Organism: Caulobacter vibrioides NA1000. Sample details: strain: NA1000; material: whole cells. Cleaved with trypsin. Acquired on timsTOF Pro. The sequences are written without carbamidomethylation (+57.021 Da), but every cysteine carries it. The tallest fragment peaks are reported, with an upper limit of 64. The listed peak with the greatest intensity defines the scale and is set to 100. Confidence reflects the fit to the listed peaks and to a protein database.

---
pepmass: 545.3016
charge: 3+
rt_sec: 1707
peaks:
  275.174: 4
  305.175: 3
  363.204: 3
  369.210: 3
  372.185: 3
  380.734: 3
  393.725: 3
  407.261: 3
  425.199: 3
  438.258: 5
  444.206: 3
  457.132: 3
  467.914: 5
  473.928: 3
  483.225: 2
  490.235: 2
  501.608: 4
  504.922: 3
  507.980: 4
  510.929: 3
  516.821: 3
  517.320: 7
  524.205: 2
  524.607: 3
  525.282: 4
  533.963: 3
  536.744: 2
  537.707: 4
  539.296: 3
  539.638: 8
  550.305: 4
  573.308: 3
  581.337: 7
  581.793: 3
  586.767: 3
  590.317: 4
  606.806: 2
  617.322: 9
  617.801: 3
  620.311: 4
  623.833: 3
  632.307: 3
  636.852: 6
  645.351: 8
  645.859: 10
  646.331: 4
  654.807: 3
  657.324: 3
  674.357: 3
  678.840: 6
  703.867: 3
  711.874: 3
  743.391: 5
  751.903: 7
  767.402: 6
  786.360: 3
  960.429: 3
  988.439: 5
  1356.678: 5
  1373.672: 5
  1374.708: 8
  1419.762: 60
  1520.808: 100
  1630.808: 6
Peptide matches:
1. LTEEEKNRLNFLK	very high, 99%
PTMs: none
Chemical formula: C72H120N20O23
Theoretical neutral mass: 1632.8835 Da
Cleavages seen: 7 of 12
Protein match: Alpha-S2-casein (CSN1S2, P02663)
Residues: 168-180
Assignments: int(EKN) = 372.185, y3 = 407.261, y11(3+) = 473.928, y8(2+) = 516.821, precursor-18(3+) = 539.296, y9(2+) = 581.337, y10-18(2+) = 636.852, y10(2+) = 645.859, b11-18(2+) = 678.840, y12-18(2+) = 751.903, b11-18 = 1356.678, b11 = 1374.708, y11 = 1419.762, y12 = 1520.808